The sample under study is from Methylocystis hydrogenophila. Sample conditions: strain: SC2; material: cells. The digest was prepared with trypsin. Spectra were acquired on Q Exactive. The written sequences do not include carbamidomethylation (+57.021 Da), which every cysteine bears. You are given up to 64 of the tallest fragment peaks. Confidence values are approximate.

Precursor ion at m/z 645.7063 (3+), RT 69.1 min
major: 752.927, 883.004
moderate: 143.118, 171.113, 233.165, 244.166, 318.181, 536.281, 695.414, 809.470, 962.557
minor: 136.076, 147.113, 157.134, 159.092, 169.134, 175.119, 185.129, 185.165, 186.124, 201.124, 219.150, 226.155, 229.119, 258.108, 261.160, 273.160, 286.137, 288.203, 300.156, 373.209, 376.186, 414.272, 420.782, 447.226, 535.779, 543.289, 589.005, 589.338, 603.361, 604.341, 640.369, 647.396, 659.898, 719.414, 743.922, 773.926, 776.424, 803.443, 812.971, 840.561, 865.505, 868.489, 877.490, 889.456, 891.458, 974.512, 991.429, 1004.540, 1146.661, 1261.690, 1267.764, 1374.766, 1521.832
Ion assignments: y(1)+ (147.113), y(2)+ (244.166), y(4)+ (414.272), y(6)+ (640.369), y(12)++ (659.898), y(13)++ (695.414), y(14)++ (752.927), y(15)++ (809.470), y(16)++ (883.004), y(16)+++ (589.005), b(2)+ (171.113), b(3)+ (318.181), b(14)+ (1521.832), y(2)-H2O+ (226.155), y(14)-H2O++ (743.922), a(2)+ (143.118), int. AL-CO (157.134), int. AL (185.129), int. LS (201.124), int. ID (229.119), int. FI-CO (233.165), int. FI (261.160), int. IDA (300.156), int. FID (376.186), int. FIDA (447.226), y(16)+++ M+1 (589.338)
Best hit: AVFIDALSRPPKPEGLPK
Probability correct: 0.99
Runners-up: none close
Calculated monoisotopic mass: 1934.0989 Da | Precursor error: -1.0 ppm | Bonds covered: 9 of 17 | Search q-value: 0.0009 | Order taken from the database: A1-V2, L7-K12, P13-E14, G15-L16